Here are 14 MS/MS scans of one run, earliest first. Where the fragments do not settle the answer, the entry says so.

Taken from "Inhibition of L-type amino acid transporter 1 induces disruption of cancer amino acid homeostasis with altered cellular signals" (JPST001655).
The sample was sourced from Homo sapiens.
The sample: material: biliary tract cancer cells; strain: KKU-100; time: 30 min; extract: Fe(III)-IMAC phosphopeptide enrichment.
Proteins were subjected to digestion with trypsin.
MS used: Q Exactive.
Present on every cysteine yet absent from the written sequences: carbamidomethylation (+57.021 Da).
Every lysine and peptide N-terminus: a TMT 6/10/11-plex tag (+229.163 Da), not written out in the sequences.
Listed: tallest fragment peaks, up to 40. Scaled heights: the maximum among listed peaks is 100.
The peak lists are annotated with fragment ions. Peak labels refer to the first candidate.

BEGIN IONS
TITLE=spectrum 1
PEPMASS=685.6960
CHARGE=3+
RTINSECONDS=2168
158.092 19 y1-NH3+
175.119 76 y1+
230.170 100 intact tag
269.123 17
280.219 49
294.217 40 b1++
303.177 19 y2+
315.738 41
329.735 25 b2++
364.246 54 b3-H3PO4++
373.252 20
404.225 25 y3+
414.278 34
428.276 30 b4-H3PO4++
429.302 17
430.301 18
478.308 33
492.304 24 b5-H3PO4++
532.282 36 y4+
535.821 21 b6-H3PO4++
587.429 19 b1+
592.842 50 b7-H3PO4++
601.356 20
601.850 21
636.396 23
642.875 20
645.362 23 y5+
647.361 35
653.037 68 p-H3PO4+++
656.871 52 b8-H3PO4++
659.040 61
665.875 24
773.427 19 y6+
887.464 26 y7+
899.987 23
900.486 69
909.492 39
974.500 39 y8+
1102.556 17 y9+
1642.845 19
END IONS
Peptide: KAS[+79.9663]QQSNQIQTQR (secure, 99%)
Elemental formula: C76[13C]8H146N25[15N]2O30P
Monoisotopic mass: 2054.0676 Da
Share of listed intensity explained: 57%
Protein match: CTD small phosphatase-like protein 2 (CTDSPL2, Q05D32)
Precursor neutral mass: 2054.066 Da
Residues the ladder does not order: S3-Q4

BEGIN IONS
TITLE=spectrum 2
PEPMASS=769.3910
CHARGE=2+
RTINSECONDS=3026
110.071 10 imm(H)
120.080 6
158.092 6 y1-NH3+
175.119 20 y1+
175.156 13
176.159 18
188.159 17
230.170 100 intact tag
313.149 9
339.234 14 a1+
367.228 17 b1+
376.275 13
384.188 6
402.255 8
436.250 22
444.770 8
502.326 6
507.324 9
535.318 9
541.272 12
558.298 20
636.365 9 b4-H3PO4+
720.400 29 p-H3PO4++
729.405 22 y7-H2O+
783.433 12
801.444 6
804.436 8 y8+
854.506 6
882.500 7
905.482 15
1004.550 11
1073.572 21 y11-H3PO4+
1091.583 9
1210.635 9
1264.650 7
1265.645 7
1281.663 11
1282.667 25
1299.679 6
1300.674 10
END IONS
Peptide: HTVS[+79.9663]GGSLLMAR (favoured, 65%); alternatively HT[+79.9663]VSGGSLLMAR (outside chance, 15%); alternatively HTVSGGS[+79.9663]LLMAR (outside chance, 5%)
Protein match: Roundabout homolog 4 (ROBO4, Q8WZ75)
Precursor neutral mass: 1536.767 Da

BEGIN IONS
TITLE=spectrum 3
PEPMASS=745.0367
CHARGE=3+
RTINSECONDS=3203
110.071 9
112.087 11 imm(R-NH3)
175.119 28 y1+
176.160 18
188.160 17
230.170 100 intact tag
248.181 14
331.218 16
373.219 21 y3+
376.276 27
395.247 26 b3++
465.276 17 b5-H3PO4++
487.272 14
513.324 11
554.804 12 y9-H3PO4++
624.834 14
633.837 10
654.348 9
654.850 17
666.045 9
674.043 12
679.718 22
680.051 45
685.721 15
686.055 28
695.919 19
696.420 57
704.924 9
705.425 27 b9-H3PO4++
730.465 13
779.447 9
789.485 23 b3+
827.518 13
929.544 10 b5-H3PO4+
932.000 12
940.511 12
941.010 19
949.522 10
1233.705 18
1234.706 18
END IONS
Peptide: SKDAS[+79.9663]PINRWS[+79.9663]PTR (probable, 90%)
Elemental formula: C85[13C]8H153N25[15N]2O32P2
Monoisotopic mass: 2232.0859 Da
Share of listed intensity explained: 35%
Protein match: Serine/threonine-protein kinase PRP4 homolog (PRP4K, Q13523)
Precursor neutral mass: 2232.088 Da
Residues the ladder does not order: S1-D3, A4-S11, P12-T13

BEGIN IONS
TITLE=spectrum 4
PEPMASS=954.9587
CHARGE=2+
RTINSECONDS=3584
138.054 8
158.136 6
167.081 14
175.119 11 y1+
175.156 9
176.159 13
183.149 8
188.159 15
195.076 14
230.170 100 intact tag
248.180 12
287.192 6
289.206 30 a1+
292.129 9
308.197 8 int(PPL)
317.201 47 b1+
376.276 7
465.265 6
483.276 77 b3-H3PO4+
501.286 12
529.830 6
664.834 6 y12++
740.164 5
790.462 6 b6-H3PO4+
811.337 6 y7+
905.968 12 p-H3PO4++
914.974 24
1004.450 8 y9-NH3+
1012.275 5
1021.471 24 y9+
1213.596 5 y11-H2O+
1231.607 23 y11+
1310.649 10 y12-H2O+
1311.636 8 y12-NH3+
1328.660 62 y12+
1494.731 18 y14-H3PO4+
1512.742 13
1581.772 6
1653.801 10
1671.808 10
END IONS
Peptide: SPS[+79.9663]PPLPLSCSNSTR (probable, 90%)
Elemental formula: C74[13C]4H131N21[15N]O29PS
Monoisotopic mass: 1907.9015 Da
Share of listed intensity explained: 68%
Protein match: Coiled-coil domain-containing protein 34 (CCDC34, Q96HJ3)
Precursor neutral mass: 1907.903 Da
Residues the ladder does not order: P2-S3, P5-L6, P7-L8, S9-T14

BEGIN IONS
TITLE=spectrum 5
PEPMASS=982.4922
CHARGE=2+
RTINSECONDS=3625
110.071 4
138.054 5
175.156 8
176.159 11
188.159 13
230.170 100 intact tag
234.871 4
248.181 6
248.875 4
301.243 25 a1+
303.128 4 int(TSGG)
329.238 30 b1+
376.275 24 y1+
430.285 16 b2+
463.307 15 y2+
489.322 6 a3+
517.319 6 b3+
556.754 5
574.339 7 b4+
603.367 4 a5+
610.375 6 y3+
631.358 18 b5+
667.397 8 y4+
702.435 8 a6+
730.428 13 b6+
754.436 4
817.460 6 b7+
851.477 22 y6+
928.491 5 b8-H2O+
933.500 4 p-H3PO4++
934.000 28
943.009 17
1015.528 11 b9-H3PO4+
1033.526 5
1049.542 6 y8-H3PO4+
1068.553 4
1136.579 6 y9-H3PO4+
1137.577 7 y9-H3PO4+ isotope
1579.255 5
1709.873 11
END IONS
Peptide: VTSGGVSES[+79.9663]PSGFSK (secure, 98%)
Elemental formula: C76[13C]8H137N18[15N]2O31P
Monoisotopic mass: 1962.9705 Da
Share of listed intensity explained: 73%
Protein match: Serine/threonine-protein kinase Chk1 (CHEK1, O14757)
Precursor neutral mass: 1962.970 Da
Residues the ladder does not order: E8-S9, P10-S11

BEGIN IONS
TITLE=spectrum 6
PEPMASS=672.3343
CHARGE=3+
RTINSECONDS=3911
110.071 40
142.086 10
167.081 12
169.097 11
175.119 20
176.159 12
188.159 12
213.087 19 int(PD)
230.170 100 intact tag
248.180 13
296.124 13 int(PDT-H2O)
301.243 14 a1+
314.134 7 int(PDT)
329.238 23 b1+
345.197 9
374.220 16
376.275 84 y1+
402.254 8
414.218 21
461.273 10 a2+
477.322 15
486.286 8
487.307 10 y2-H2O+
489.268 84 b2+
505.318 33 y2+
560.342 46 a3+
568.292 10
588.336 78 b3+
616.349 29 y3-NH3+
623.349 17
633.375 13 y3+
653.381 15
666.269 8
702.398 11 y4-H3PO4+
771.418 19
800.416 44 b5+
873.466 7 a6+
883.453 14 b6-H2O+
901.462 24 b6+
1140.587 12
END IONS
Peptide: VCVPDTLNSS[+79.9663]QEK (favoured, 75%); alternatively VCVPDTLNS[+79.9663]SQEK (outside chance, 25%)
Protein match: Kinesin-like protein KIF20B (KIF20B, Q96Q89)
Precursor neutral mass: 2013.981 Da

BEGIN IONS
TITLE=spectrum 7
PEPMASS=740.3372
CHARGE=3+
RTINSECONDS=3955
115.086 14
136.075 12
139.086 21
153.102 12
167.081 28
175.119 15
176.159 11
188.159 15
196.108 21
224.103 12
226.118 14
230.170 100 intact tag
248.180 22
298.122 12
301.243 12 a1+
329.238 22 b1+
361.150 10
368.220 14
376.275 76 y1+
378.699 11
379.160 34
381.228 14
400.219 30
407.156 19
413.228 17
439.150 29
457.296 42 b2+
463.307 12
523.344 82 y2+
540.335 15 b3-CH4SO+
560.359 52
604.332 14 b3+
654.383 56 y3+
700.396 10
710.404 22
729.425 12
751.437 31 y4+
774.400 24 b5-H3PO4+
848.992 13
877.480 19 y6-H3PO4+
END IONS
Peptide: VQM[+15.9949]TS[+79.9663]PSSTGS[+79.9663]PMFK (favoured, 70%); alternatively VQM[+15.9949]T[+79.9663]SPSSTGS[+79.9663]PMFK (outside chance, 15%)
Precursor neutral mass: 2217.990 Da

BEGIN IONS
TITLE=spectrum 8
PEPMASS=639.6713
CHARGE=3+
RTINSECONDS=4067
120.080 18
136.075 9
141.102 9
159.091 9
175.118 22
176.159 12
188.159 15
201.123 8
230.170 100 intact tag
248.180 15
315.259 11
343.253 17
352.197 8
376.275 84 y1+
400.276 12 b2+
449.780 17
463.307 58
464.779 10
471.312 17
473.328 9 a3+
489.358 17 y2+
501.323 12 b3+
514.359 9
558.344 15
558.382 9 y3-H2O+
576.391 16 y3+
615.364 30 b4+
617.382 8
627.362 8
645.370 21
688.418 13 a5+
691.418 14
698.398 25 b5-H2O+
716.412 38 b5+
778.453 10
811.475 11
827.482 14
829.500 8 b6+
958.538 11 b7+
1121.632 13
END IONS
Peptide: GITNTLEES[+79.9663]SSLK (uncertain, 50%); alternatively GITNTLEESS[+79.9663]SLK (uncertain, 45%)
Protein match: DNA excision repair protein ERCC-5 (ERCC5, P28715)
Precursor neutral mass: 1915.992 Da

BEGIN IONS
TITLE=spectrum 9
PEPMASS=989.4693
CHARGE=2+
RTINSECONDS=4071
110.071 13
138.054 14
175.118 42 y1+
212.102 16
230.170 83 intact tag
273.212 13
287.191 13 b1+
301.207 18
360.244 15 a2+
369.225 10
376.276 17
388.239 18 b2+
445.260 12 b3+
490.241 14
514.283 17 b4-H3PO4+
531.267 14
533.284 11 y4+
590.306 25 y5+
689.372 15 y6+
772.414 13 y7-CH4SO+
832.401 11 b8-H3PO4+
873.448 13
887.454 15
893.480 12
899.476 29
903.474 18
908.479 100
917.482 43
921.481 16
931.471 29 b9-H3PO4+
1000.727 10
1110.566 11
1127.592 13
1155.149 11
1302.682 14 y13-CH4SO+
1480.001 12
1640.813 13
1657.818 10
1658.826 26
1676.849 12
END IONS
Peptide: GTGS[+79.9663]SSSGVLM[+15.9949]VGPNFR (uncertain, 60%); alternatively GTGSS[+79.9663]SSGVLM[+15.9949]VGPNFR (outside chance, 15%); alternatively GTGSSS[+79.9663]SGVLM[+15.9949]VGPNFR (outside chance, 10%); alternatively GTGSSSS[+79.9663]GVLM[+15.9949]VGPNFR (outside chance, 10%)
Protein match: Casein kinase I isoform gamma-3 (CSNK1G3, Q9Y6M4)
Precursor neutral mass: 1976.924 Da

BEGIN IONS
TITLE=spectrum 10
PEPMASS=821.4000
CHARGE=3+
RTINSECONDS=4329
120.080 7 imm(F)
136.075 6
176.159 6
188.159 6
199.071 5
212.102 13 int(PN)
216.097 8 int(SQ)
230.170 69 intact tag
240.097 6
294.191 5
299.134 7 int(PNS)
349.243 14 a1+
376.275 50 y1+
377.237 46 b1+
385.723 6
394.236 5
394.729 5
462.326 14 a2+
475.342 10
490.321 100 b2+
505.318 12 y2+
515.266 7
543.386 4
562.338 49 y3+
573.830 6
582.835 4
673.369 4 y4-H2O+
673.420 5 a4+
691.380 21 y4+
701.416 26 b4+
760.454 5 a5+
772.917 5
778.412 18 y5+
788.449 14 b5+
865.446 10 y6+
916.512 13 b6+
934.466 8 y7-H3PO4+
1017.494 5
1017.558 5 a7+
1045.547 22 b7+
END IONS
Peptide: FLPNSQELGNTS[+79.9663]SSEGEK (favoured, 75%); alternatively FLPNSQELGNT[+79.9663]SSSEGEK (outside chance, 15%)
Protein match: Transmembrane protein 131 (TMEM131, Q92545)
Precursor neutral mass: 2461.178 Da

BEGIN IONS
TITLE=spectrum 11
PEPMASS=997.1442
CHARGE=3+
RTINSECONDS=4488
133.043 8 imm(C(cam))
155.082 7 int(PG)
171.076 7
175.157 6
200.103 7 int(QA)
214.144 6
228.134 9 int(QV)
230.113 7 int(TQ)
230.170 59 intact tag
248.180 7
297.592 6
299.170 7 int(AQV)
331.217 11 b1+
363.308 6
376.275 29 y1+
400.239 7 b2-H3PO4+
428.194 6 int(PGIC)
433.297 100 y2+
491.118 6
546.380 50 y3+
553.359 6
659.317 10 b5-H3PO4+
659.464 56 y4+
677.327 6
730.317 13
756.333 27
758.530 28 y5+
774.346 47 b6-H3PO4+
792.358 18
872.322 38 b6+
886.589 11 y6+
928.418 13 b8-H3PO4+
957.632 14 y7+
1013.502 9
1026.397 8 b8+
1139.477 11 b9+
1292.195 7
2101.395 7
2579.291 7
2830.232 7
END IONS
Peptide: TS[+79.9663]GSDDPGICSNTDSTQAQVLLGK (uncertain, 50%); alternatively TSGS[+79.9663]DDPGICSNTDSTQAQVLLGK (uncertain, 45%)
Protein match: EH domain-binding protein 1 (EHBP1, Q8NDI1)
Precursor neutral mass: 2988.411 Da

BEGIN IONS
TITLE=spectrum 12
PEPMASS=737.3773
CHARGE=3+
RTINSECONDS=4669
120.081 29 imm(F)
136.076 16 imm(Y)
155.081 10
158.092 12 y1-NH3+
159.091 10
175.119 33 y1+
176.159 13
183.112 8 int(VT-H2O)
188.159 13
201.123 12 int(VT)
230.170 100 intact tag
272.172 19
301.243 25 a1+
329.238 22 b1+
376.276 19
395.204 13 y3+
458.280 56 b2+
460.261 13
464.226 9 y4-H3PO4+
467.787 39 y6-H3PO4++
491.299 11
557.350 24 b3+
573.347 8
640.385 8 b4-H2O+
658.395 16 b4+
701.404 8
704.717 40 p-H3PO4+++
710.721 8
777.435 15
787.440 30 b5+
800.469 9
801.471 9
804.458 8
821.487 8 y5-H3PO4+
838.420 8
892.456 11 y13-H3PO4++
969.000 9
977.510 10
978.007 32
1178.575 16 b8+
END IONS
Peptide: VEVTEFEDIKS[+79.9663]GYR (secure, 99%)
Elemental formula: C90[13C]8H155N20[15N]2O33P
Monoisotopic mass: 2209.1074 Da
Share of listed intensity explained: 69%
Precursor neutral mass: 2209.110 Da
Residues the ladder does not order: F6-D8, I9-S11, G12-Y13

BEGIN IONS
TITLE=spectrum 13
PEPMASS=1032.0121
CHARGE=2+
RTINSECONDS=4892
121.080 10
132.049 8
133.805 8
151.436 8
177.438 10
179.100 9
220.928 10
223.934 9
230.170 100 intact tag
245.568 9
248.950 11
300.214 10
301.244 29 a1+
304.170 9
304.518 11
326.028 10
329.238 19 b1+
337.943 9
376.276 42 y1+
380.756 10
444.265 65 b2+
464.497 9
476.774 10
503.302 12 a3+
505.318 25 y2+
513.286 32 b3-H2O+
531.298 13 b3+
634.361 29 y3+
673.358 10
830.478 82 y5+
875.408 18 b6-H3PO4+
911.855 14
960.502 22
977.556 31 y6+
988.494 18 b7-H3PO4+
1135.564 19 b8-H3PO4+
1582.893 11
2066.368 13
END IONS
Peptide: VDST[+79.9663]TCLFPVEEK (uncertain, 60%); alternatively VDSTT[+79.9663]CLFPVEEK (outside chance, 25%); alternatively VDS[+79.9663]TTCLFPVEEK (outside chance, 10%)
Protein match: Glutamine--fructose-6-phosphate aminotransferase [isomerizing] 1 (GFPT1, Q06210)
Precursor neutral mass: 2062.010 Da

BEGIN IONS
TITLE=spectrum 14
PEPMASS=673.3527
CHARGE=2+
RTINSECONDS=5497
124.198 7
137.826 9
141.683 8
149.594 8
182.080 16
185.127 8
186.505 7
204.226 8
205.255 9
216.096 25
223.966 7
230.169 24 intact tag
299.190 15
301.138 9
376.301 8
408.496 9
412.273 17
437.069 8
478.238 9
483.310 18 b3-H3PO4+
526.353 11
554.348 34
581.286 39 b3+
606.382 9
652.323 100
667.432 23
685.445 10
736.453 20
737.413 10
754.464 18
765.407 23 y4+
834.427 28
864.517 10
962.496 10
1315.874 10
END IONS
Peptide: IGT[+79.9663]CQTK (outside chance, 30%); alternatively LGT[+79.9663]CQTK (outside chance, 30%)
Precursor neutral mass: 1344.691 Da